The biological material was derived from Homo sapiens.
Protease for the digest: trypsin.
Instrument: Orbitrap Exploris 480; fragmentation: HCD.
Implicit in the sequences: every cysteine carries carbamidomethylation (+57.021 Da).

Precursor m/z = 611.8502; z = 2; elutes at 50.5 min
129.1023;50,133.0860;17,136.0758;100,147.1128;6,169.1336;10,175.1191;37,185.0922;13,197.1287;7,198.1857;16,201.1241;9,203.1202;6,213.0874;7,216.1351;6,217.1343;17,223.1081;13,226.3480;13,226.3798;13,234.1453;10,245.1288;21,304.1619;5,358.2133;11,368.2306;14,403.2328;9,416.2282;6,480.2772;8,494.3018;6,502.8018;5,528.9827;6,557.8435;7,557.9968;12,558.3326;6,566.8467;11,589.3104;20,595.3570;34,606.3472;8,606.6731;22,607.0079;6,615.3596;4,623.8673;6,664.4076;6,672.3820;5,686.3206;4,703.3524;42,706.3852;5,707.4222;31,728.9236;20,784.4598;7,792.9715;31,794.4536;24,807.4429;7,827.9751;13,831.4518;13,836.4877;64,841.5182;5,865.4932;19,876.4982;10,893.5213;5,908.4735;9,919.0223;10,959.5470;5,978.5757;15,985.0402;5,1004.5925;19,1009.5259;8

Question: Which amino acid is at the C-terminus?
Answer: Arginine, written R.

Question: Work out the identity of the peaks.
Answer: 175.1191 y1 +R, 707.4222 y7, 794.4536 y8 +S, 865.4932 y9 +A, 978.5757 y10 +L, 245.1288 b2 +PF, 358.2133 b3 +L, 807.4429 b8, 217.1343 a2

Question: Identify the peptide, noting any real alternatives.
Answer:
1) PFLASPPPALGR - confident, 99%

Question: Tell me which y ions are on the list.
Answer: y1, y7, y8, y9 and y10.

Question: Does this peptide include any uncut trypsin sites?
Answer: No, none.